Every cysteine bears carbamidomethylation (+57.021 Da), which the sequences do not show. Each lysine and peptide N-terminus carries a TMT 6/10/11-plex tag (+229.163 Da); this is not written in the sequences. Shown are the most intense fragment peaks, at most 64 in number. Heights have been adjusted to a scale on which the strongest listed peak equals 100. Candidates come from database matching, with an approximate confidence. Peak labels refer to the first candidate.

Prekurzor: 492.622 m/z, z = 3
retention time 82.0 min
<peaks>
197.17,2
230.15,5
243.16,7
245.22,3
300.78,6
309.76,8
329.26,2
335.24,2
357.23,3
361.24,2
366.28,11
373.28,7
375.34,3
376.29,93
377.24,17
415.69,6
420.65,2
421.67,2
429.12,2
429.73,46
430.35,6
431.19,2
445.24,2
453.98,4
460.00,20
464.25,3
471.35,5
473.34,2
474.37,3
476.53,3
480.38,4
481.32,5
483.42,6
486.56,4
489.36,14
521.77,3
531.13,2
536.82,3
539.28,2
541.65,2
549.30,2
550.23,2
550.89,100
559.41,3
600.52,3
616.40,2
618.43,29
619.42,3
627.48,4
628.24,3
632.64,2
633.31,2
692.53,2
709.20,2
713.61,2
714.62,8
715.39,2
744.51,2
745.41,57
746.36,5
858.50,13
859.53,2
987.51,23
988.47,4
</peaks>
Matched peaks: y1+ at 376.29, y2+ at 489.36, y2++ at 245.22, y3+ at 618.43, y3++ at 309.76, y4++ at 366.28, b1+ at 361.24, b3+ at 559.41, b4+ at 616.40, b5+ at 745.41, b5++ at 373.28, b6+ at 858.50, b6++ at 429.73, b7+ at 987.51, b8++ at 550.89, y2-H2O+ at 471.35, y1+ 13C at 377.24, y3+ 13C at 619.42, b5+ 13C at 746.36, b6+ 13C at 859.53, b7+ 13C at 988.47
Sequences that fit:
1. MPTGEIEIK (confident)
PTMs: only the fixed ones | Theoretical neutral mass: 1474.8471 Da | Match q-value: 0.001 | Protein: Aspartate--tRNA ligase, mitochondrial (DARS2, Q6PI48) | Measured neutral mass: 1474.844 Da | Order not shown by the fragments: P2-T3

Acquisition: Biological source: Homo sapiens. The proteins had been digested by trypsin. The mass spectrometer used was Orbitrap Fusion Lumos, with CID as the fragmentation method. Fragments were measured at unit resolution, so match them within 0.5 m/z.